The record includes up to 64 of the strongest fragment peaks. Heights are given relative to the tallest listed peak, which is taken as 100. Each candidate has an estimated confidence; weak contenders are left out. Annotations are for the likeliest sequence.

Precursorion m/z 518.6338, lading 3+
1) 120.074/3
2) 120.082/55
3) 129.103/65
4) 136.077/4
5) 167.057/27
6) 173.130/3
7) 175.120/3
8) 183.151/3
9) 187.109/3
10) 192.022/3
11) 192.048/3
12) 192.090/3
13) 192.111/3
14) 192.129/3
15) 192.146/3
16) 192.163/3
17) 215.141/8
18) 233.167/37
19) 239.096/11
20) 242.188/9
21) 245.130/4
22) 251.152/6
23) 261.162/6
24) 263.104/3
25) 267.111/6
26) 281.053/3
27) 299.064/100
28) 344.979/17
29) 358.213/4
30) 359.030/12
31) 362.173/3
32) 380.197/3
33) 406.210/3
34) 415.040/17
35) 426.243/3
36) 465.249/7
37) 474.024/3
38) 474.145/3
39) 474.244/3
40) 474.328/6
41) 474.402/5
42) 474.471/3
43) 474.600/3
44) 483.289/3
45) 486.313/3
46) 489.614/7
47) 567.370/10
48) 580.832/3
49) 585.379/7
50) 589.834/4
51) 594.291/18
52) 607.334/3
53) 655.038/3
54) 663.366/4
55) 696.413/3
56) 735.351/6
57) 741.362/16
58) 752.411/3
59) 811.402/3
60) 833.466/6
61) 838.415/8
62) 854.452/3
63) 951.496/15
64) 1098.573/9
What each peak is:
mz,ion
120.082,imm(F)
215.141,y2
233.167,a2
261.162,b2
358.213,internal-PFL
362.173,internal-FDV
380.197,internal-LHE
465.249,internal-DVLH
486.313,internal-PFLK
585.379,internal-PFLKV
854.452,b7
951.496,b8
1098.573,b9
Putative IDs:
1. LFDVLHEPFLKVP, probability 0.90
Mods: none
Molecular formula: C77H116N16O18
Calculated monoisotopic mass: 1552.8654 Da
Mass error: +9.1 ppm
Measured neutral mass: 1552.880 Da
Residues the ladder does not order: L1-F2, D3-E7, L10-K11, V12-P13

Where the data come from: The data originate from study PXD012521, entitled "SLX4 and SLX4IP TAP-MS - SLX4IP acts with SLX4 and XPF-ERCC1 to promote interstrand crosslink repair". The specimen is from Homo sapiens. Tandem affinity purification–mass spectrometry was used to identify interaction partners of SLX4IP and SLX4 in interstrand crosslink repair. HEK293T cells stably expressed SFB-tagged SLX4IP (C-terminal tag) or SLX4 (N- or C-terminal tag), either untreated or treated with mitomycin C; one purification per condition. Sample details: strain: HEK293T; material: cells; treatment: untreated; extract: tandem affinity purification (streptavidin and S-protein beads). Enzyme: trypsin. Spectra were recorded on Q Exactive using HCD fragmentation.